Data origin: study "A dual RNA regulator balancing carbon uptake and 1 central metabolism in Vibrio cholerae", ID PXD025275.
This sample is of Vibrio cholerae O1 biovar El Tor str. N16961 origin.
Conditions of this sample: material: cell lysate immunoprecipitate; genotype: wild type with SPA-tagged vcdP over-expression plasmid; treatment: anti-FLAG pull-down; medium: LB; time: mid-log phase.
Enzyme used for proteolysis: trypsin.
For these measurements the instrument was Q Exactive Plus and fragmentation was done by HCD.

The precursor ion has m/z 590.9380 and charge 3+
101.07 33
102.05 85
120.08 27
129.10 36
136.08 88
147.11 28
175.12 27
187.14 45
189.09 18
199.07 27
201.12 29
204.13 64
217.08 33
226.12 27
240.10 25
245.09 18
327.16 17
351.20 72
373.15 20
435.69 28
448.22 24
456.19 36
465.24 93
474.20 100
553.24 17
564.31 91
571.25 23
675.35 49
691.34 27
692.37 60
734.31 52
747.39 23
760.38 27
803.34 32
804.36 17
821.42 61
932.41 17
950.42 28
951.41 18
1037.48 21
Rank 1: M[+15.9949]PQTPYSEEQVNFGK (98%)
Modifications: oxidation on M1 | Molecular formula: C77H115N19O27S | Theoretical neutral mass: 1769.7931 Da | Mass error: -0.5 ppm | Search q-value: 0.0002 | Precursor neutral mass: 1769.792 Da | Stretches of unproven order: M1-P2, S7-E8
Fragment matches: 101.07 [immonium Q] | 102.05 [immonium E] | 120.08 [immonium F] | 129.10 [y1-H2O] | 136.08 [immonium Y] | 147.11 [y1] | 189.09 [SE-CO internal] | 199.07 [SE-H2O internal] | 204.13 [y2] | 217.08 [SE internal] | 226.12 [PQ internal] | 245.09 [b2] | 327.16 [PQT internal] | 351.20 [y3] | 373.15 [b3] | 448.22 [y4-NH3] | 456.19 [b4-H2O] | 465.24 [y4] | 474.20 [b4] | 553.24 [b5-H2O] | 564.31 [y5] | 571.25 [b5] | 675.35 [y6-NH3] | 692.37 [y6] | 734.31 [b6] | 803.34 [b7-H2O] | 821.42 [y7] | 1037.48 [y9]